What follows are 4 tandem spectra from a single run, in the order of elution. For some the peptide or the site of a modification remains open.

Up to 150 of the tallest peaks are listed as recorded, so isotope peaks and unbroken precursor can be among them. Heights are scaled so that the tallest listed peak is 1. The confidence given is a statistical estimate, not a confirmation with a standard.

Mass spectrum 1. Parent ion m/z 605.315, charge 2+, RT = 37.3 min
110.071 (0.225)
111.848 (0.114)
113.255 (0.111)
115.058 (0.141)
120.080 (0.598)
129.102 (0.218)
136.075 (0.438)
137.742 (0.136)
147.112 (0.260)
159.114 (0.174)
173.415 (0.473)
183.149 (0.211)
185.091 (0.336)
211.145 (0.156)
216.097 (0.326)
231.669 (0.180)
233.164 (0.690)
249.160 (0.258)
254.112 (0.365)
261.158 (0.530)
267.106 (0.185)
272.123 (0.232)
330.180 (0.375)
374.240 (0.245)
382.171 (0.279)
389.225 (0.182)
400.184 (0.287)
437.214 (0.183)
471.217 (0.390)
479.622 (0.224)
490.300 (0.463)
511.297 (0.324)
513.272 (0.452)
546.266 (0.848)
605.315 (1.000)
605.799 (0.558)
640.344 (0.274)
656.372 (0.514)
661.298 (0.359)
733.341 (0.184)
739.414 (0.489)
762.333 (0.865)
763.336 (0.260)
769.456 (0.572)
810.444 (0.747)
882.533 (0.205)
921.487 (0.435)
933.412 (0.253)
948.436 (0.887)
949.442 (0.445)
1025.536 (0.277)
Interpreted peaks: 147.112 [y1 +K]; 261.158 [y2 +N]; 374.240 [y3 +I]; 511.297 [y4 +H]; 640.344 [y5 +E]; 739.414 [y6 +V]; 810.444 [y7 +A]; 1025.536 [y9 +SQ]; 513.272 [y9++]; 185.091 [b2 +(fo)-GV]; 272.123 [b3 +S]; 400.184 [b4 +Q]; 471.217 [b5 +A]; 129.102 [y1-H2O]; 921.487 [y8-NH3]; 254.112 [b3-H2O]; 382.171 [b4-H2O]; 605.315 [parent++]; 437.214 [int. AVEH]; 110.071 [immonium H]
Ranking:
#1 (fo)-GVSQAVEHINK (fairly high)
Intensity explained: 40%
Bonds covered: 9 of 10
Order not fixed by the main ion series: G1-V2

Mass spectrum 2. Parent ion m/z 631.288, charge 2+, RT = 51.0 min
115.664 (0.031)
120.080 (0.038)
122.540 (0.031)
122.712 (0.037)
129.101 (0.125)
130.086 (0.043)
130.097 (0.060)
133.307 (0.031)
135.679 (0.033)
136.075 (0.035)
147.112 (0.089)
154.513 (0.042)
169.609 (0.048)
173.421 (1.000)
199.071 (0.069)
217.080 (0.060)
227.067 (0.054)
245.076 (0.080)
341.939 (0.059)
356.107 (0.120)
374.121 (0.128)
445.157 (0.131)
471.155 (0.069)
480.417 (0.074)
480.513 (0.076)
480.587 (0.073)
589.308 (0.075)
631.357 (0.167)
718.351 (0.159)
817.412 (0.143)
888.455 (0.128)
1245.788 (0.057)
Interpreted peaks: 147.112 [y1 +K]; 589.308 [y4 +WQQ]; 718.351 [y5 +E]; 817.412 [y6 +V]; 888.455 [y7 +A]; 245.076 [b2 +(fo)-ES]; 374.121 [b3 +E]; 445.157 [b4 +A]; 129.101 [y1-H2O]; 130.086 [y1-NH3]; 227.067 [b2-H2O]; 356.107 [b3-H2O]; 217.080 [a2]
Ranking:
#1 (fo)-ESEAVEWQQK (medium)
#2 ES(fo)EAVEWQQK (very low)
These differ only in where the modification sits.
From protein: Moesin (Msn, P26041)
Protein positions: 439-448
Taxon: Mus musculus

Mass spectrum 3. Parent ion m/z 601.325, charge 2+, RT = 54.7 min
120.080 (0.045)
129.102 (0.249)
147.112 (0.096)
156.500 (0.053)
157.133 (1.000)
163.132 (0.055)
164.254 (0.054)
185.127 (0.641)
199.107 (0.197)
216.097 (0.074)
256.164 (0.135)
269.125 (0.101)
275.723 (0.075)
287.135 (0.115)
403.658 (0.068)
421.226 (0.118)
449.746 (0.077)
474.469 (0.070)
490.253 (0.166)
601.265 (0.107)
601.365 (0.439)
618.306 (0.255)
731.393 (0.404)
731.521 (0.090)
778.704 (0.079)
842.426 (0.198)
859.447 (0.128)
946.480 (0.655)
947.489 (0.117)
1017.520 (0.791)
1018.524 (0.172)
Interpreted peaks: 147.112 [y1 +K]; 490.253 [y4 +DS(fo)L]; 618.306 [y5 +Q]; 731.393 [y6 +L]; 859.447 [y7 +Q]; 946.480 [y8 +S]; 1017.520 [y9 +A]; 185.127 [b2 +AL]; 256.164 [b3 +A]; 129.102 [y1-H2O]; 842.426 [y7-NH3]; 421.226 [y7-H2O++]; 157.133 [a2]; 216.097 [int. SQ]; 269.125 [int. ASQ-H2O]; 287.135 [int. ASQ]; 947.489 [y8 isotope]; 1018.524 [y9 isotope]
Ranking:
#1 ALASQLQDS(fo)LK (fairly high)
Intensity explained: 79%
Bonds covered: 7 of 10
From protein: Vinculin (Vcl, Q64727)
Protein positions: 571-581
Taxon: Mus musculus
Order not fixed by the main ion series: A1-L2, D8-L10

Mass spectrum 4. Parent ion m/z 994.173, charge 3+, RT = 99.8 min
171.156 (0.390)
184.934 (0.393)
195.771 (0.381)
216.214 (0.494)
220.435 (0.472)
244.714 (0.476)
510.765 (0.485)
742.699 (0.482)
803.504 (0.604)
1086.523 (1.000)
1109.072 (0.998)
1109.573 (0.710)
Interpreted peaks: none made
Ranking: unidentified

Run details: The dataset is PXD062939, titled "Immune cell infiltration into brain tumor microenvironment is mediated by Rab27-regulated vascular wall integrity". Derived from Mus musculus. Sample details: genotype: Rab27a/b double heterozygous; time: 3 months of age. Protein cleavage by trypsin. Measurements were performed with Orbitrap Fusion as the instrument.